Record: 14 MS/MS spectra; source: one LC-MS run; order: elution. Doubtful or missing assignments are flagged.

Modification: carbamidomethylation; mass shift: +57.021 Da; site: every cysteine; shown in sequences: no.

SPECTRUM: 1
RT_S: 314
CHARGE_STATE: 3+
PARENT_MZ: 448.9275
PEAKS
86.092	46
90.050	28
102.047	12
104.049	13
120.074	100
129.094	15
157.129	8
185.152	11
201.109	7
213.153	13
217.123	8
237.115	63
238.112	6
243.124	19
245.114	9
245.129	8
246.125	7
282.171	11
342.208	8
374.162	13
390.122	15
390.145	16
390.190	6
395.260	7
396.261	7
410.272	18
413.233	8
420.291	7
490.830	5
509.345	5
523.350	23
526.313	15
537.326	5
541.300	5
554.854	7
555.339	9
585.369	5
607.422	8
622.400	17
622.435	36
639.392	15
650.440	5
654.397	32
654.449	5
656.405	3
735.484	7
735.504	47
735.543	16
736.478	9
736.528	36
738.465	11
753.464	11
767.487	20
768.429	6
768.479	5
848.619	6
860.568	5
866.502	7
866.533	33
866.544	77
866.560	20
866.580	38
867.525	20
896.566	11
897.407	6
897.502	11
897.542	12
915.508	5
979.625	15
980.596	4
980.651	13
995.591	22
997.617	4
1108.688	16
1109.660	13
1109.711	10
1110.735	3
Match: LVKPIALMIEFA [90%]
Formula: C65H109N13O15S
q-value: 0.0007
What each peak is:
- 622.435: b6
- 735.504: b7
- 866.560: b8
- 979.625: b9
- 1108.688: b10
- 554.854: b10^2
- 420.291: b4-H2O

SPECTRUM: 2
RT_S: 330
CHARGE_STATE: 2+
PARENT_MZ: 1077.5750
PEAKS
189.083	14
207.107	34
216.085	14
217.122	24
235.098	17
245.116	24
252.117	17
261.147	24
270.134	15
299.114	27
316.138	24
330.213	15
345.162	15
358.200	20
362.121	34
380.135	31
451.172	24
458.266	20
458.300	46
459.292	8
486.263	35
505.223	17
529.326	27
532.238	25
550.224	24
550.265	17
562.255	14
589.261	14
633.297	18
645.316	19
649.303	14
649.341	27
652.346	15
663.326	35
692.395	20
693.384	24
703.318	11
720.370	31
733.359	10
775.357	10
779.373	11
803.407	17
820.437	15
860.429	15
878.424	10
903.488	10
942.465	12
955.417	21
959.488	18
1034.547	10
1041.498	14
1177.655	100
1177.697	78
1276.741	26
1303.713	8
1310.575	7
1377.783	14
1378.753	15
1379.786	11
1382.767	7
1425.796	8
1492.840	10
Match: AYTDVLNTVPFIQYAPTIK [90%]
Formula: C102H156N22O29
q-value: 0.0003
What each peak is:
- 458.300: y4
- 529.326: y5
- 692.395: y6
- 1177.655: y10
- 1276.741: y11
- 1377.783: y12
- 663.326: b6
- 878.424: b8
- 532.238: b5-H2O
- 645.316: b6-H2O
- 860.429: b8-H2O
- 959.488: b9-H2O
- 720.370: internal PFIQYA

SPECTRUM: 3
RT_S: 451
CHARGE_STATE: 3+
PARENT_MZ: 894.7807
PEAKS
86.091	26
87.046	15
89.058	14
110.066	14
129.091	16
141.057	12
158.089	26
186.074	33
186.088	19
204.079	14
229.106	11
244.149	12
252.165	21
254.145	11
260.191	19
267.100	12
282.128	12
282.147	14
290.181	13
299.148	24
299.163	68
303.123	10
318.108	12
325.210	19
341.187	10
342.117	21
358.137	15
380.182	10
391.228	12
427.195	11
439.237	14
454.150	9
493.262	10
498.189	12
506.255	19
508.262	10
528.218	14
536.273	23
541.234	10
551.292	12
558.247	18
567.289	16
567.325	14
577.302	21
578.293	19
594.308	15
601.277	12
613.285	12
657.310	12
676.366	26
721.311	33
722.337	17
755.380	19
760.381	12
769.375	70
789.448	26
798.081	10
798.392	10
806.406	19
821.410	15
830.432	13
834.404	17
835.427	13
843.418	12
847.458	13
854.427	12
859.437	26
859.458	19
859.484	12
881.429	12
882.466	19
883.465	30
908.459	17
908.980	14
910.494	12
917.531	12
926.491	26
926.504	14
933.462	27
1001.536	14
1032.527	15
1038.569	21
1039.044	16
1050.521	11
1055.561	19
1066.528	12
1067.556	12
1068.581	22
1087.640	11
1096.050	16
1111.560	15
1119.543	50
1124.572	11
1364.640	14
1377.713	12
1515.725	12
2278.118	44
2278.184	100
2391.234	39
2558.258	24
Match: NALSDGENMLKPDELEHLVADMLK [90%]
Formula: C114H188N30O40S2
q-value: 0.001
What each peak is:
- 260.191: y2
- 391.228: y3
- 506.255: y4
- 577.302: y5
- 676.366: y6
- 789.448: y7
- 926.504: y8
- 1055.561: y9
- 755.380: y13^2
- 186.088: b2
- 558.247: b6
- 282.147: b3-NH3
- 158.089: a2

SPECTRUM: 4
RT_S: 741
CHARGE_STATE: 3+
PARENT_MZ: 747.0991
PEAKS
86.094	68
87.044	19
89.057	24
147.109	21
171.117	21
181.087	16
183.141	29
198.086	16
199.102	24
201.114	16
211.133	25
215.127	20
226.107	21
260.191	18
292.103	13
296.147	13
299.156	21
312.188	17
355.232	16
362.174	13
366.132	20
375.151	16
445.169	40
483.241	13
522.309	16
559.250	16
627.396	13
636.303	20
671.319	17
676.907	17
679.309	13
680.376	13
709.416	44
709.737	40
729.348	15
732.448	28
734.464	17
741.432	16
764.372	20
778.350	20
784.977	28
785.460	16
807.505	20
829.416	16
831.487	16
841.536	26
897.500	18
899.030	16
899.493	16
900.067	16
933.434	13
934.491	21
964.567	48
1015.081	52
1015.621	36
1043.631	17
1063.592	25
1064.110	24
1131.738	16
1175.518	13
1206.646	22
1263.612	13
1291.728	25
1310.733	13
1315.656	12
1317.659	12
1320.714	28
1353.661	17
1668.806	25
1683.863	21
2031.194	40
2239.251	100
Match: LPTMDIGGPRAPLISLYIALK [90%]
Formula: C104H175N25O27S
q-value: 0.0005
What each peak is:
- 807.505: y7
- 784.977: y15^2
- 841.536: y16^2
- 899.030: y17^2
- 964.567: y18^2
- 1015.081: y19^2
- 1063.592: y20^2
- 312.188: b3
- 1206.646: b12
- 741.432: precursor-NH3^3
- 86.094: L/I immonium

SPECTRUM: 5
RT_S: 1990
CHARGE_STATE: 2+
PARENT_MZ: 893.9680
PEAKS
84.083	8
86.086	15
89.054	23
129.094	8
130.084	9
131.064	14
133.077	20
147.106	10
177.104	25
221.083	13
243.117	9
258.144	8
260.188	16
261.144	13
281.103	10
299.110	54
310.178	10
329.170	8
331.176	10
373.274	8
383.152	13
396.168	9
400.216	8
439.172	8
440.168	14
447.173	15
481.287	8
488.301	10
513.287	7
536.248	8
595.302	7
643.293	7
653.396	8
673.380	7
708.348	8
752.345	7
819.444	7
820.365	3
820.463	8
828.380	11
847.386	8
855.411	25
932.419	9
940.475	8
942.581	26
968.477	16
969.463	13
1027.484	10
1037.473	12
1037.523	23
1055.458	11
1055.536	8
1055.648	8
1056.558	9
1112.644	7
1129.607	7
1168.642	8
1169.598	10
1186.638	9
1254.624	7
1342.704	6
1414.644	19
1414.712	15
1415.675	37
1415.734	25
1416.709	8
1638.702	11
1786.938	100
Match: SSRFETFISIMDILK [90%]
Formula: C81H131N19O24S
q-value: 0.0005
What each peak is:
- 373.274: y3
- 488.301: y4
- 819.444: y7
- 331.176: b3
- 855.411: b7
- 968.477: b8
- 1055.536: b9
- 1414.644: b12
- 130.084: y1-NH3
- 1037.523: b9-H2O
- 1786.938: precursor

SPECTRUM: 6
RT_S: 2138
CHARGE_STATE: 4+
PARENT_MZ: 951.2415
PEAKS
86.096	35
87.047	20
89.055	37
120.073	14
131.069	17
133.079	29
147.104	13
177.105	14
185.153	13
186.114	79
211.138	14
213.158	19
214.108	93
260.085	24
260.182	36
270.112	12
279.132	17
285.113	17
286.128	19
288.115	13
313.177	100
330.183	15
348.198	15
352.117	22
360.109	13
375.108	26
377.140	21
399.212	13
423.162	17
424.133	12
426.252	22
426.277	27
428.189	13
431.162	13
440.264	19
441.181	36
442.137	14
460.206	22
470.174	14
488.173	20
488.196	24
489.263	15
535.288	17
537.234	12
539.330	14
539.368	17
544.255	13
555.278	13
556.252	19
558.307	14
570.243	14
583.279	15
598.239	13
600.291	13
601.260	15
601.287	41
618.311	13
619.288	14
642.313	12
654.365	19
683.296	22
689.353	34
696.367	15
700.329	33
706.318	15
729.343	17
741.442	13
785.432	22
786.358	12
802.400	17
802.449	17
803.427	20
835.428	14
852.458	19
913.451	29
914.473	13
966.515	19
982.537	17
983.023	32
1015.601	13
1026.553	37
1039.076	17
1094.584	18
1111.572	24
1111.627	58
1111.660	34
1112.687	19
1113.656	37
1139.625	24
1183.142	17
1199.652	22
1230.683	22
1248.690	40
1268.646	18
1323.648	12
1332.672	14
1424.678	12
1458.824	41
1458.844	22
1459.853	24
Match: NVVLIDSGDLLQGNSAELFNDEPIHPLVLAENDLK [85%]; none of these [15%]
Formula: C168H269N43O57
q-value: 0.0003
What each peak is:
- 489.263: y4
- 618.311: y5
- 689.353: y6
- 1111.627: y10
- 1248.690: y11
- 1458.824: y13
- 426.277: b4
- 913.451: b9
- 1026.553: b10
- 1139.625: b11
- 600.291: y5-H2O
- 601.287: y5-NH3
- 1230.683: y11-H2O
- 785.432: y14-H2O^2
- 1094.584: y19-H2O^2
- 1323.648: y24-NH3^2
- 260.085: internal DSG
- 86.096: L/I immonium

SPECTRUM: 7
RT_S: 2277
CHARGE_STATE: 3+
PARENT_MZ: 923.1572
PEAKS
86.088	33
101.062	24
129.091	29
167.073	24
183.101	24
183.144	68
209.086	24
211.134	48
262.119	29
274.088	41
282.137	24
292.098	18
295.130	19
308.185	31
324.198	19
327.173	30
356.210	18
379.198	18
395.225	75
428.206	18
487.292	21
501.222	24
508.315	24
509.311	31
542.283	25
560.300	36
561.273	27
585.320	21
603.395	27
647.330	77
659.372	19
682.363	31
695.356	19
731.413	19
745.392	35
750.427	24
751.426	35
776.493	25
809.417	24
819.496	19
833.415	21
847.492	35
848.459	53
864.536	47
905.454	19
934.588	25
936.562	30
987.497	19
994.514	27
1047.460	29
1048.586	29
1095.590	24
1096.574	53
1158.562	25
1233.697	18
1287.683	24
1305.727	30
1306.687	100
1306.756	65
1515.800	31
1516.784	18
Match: SPPLLLEIANPSETPITFSLSGGIADK [90%]
Formula: C125H203N29O41
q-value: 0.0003
What each peak is:
- 560.300: y6
- 647.330: y7
- 994.514: y10
- 1305.727: y13
- 395.225: b4
- 508.315: b5
- 750.427: b7
- 1048.586: b10
- 542.283: y6-H2O
- 1287.683: y13-H2O
- 695.356: y14-NH3^2
- 603.395: b6-H2O
- 659.372: internal PITFSL

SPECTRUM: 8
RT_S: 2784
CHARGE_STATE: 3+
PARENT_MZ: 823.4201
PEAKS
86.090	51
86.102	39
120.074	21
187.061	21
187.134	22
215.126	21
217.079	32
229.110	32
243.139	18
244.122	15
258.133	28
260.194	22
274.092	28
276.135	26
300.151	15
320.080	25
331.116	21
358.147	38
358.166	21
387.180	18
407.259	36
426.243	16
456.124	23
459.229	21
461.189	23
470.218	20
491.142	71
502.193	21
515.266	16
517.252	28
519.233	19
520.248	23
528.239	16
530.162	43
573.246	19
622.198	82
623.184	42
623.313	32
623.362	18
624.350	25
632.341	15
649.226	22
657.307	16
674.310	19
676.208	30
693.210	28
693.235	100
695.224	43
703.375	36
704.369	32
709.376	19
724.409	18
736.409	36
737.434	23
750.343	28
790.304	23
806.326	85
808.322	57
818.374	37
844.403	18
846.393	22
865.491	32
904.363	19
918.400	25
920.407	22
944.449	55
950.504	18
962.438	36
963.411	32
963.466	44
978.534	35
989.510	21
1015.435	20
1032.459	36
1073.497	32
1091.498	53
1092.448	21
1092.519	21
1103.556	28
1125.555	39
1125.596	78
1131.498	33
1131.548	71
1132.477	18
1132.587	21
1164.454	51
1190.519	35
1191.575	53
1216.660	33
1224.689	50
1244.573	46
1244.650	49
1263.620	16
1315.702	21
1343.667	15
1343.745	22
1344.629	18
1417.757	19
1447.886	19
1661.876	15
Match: GELTDTSRDGVLVFNQISEFLK [45%]; GEITDTSRDGVLVFNQISEFLK [45%]
What each peak is, assuming the first:
- 260.194: y2
- 407.259: y3
- 736.409: y6
- 978.534: y8
- 1125.596: y9
- 300.151: b3
- 1032.459: b10
- 1131.548: b11
- 1343.667: b13
- 1132.587: y20-H2O^2
- 1015.435: b10-NH3

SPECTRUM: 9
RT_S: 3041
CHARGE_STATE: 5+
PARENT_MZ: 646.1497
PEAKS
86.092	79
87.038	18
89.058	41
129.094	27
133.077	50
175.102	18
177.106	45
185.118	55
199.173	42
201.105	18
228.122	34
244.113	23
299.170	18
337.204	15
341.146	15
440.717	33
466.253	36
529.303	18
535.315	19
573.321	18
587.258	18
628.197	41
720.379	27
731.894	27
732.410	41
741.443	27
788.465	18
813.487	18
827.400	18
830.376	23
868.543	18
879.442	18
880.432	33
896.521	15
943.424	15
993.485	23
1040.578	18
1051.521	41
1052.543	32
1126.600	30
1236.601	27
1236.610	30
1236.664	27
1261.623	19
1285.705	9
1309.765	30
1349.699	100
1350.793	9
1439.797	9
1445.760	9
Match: AILNALENLKDDEVLLILGKGDENTQIFK [90%]
Formula: C144H240N36O47
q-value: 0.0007
What each peak is:
- 535.315: y4
- 879.442: y7
- 1051.521: y9
- 1236.610: y11
- 1349.699: y12
- 731.894: y13^2
- 720.379: b13^2
- 732.410: y6-H2O
- 1445.760: y13-NH3
- 299.170: internal LNA

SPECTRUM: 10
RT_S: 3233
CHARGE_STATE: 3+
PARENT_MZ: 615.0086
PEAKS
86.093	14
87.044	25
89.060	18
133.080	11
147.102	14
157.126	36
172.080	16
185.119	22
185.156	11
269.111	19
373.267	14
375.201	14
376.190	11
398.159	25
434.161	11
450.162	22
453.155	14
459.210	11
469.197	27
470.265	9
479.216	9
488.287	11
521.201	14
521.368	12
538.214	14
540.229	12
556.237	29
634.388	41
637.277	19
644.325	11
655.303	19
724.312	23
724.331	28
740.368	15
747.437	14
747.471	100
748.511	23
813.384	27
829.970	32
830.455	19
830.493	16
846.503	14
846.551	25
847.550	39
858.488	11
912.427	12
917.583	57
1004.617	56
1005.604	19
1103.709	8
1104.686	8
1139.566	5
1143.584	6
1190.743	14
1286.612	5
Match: AIPGNEASVSAVLNFLIK [90%]
Formula: C84H139N21O25
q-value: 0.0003
What each peak is:
- 634.388: y5
- 747.471: y6
- 846.551: y7
- 917.583: y8
- 1004.617: y9
- 829.970: y16^2
- 740.368: b8
- 375.201: internal LNF
- 488.287: internal LNFL
- 556.237: internal PGNEAS

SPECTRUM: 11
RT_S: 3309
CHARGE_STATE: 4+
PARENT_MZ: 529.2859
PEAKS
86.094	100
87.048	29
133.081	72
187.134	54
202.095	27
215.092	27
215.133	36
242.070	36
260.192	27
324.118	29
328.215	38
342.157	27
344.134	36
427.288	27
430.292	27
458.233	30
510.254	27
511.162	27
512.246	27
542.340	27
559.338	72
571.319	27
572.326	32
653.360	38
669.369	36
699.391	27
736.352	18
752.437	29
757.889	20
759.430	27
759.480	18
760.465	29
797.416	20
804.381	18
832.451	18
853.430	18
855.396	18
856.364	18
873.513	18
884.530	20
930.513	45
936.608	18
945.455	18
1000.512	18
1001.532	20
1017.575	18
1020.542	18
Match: TILVVDEIVDSGNSLEAVLK [90%]
Formula: C93H160N22O33
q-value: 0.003
What each peak is:
- 260.192: y2
- 430.292: y4
- 559.338: y5
- 873.513: y8
- 930.513: y9
- 1017.575: y10
- 215.133: b2
- 328.215: b3
- 427.288: b4
- 1000.512: y10-NH3
- 86.094: L/I immonium

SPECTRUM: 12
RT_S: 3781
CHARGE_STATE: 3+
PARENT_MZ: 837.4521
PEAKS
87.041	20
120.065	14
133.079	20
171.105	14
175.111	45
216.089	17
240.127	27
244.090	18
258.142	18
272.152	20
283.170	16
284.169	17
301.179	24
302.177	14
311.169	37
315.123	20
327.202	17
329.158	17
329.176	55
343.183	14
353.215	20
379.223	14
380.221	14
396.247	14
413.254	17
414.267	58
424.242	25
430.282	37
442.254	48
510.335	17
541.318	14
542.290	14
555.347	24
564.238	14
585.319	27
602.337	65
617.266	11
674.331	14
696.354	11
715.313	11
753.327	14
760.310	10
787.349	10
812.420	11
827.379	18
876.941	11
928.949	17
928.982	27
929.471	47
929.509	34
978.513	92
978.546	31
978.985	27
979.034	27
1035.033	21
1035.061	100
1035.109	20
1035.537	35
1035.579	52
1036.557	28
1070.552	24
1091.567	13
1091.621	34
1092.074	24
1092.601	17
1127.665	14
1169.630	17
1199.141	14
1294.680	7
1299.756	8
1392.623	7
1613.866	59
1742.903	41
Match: LGSAILVNEANELVGILSDGDVRR [90%]
Formula: C107H184N32O37
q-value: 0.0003
What each peak is:
- 430.282: y3
- 602.337: y5
- 1299.756: y12
- 1613.866: y15
- 1742.903: y16
- 928.982: y17^2
- 978.513: y18^2
- 1035.061: y19^2
- 1199.141: y23^2
- 258.142: b3
- 329.176: b4
- 555.347: b6
- 585.319: y5-NH3
- 1070.552: y10-NH3
- 1169.630: y11-NH3
- 311.169: b4-H2O
- 327.202: internal LVN

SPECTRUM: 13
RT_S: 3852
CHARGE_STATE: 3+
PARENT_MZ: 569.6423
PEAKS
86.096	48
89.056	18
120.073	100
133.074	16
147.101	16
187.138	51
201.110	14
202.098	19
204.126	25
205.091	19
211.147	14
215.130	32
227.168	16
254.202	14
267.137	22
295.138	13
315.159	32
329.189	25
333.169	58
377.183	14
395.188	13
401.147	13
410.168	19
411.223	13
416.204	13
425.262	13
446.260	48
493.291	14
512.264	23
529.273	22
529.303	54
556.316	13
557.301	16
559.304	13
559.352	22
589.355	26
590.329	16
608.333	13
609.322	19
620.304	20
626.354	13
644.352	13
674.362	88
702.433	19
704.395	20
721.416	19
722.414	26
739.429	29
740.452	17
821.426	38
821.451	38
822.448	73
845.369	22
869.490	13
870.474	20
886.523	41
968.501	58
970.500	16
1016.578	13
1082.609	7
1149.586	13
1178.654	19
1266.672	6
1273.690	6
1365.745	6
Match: TLLNSPLFFDILEGK [99%]
Formula: C81H127N17O23
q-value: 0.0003
What each peak is:
- 446.260: y4
- 559.352: y5
- 674.362: y6
- 821.451: y7
- 411.223: y7^2
- 968.501: y8
- 1178.654: y10
- 529.303: b5
- 626.354: b6
- 739.429: b7
- 512.264: b5-NH3
- 608.333: b6-H2O
- 609.322: b6-NH3
- 721.416: b7-H2O
- 722.414: b7-NH3
- 869.490: b8-NH3
- 620.304: internal PLFFD
- 86.096: L/I immonium

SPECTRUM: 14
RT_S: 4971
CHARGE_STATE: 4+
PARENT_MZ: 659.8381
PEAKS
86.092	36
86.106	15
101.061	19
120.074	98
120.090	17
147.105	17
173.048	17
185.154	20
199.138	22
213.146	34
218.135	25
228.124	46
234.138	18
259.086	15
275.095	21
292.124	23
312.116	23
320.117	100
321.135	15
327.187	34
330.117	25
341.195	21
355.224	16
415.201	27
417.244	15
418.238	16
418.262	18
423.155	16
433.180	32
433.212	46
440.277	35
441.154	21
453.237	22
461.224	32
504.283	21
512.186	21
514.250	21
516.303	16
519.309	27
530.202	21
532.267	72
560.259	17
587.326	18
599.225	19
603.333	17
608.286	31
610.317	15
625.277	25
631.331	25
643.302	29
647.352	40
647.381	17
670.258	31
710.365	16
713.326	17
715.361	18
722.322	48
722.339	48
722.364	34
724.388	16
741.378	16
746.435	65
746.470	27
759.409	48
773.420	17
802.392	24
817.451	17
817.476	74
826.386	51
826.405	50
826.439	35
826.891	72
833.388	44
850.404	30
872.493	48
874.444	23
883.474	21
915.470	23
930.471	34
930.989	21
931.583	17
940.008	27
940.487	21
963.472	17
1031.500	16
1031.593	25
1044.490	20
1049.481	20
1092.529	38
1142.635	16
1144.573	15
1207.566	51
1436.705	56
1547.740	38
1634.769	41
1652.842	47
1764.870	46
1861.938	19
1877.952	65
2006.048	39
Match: DGFIVVQLISQTKDELQNFNEAK [99%]
Formula: C117H186N30O39
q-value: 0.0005
What each peak is:
- 722.339: y6
- 850.404: y7
- 963.472: y8
- 1092.529: y9
- 1207.566: y10
- 1436.705: y12
- 826.405: y14^2
- 1764.870: y15
- 1877.952: y16
- 2006.048: y17
- 433.212: b4
- 532.267: b5
- 759.409: b7
- 872.493: b8
- 833.388: y7-NH3
- 1547.740: y13-NH3
- 1634.769: y14-NH3
- 874.444: y15-NH3^2
- 930.471: y16-H2O^2
- 930.989: y16-NH3^2
- 415.201: b4-H2O
- 741.378: b7-H2O
- 292.124: a3
- 504.283: a5

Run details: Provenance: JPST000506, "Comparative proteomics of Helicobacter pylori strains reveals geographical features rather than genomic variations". Sample conditions: organism: Helicobacter pylori. Proteolysis was carried out with trypsin.